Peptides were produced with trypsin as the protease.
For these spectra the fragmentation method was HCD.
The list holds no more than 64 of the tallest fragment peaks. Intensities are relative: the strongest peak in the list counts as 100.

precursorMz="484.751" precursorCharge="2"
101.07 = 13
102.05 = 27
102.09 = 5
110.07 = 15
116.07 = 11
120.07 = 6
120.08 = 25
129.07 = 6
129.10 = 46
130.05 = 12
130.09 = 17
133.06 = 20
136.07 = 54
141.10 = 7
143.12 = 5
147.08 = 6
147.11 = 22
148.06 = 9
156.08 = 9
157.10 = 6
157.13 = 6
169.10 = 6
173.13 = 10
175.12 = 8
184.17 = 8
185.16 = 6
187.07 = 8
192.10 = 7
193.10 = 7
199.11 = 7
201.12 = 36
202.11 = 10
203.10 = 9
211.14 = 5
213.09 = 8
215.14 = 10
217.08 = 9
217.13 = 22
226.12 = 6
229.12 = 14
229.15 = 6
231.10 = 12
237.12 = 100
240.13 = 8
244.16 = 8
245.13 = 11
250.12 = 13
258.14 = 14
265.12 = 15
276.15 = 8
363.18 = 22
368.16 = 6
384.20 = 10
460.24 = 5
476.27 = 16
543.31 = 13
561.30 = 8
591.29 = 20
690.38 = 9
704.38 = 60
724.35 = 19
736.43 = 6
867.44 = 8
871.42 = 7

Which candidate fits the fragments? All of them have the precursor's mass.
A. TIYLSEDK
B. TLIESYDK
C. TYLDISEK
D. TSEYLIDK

C, sequence TYLDISEK. Matched ions (b and y): 4 for A, 3 for B, 8 for C and 2 for D.

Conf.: firm
Marked peaks:
m/z 102.05: E immonium
m/z 129.10: y1-H2O
m/z 130.09: y1-NH3
m/z 136.07: Y immonium
m/z 147.11: y1
m/z 237.12: a2
m/z 258.14: y2-H2O
m/z 265.12: b2
m/z 276.15: y2
m/z 363.18: y3
m/z 476.27: y4
m/z 591.29: y5
m/z 704.38: y6
m/z 867.44: y7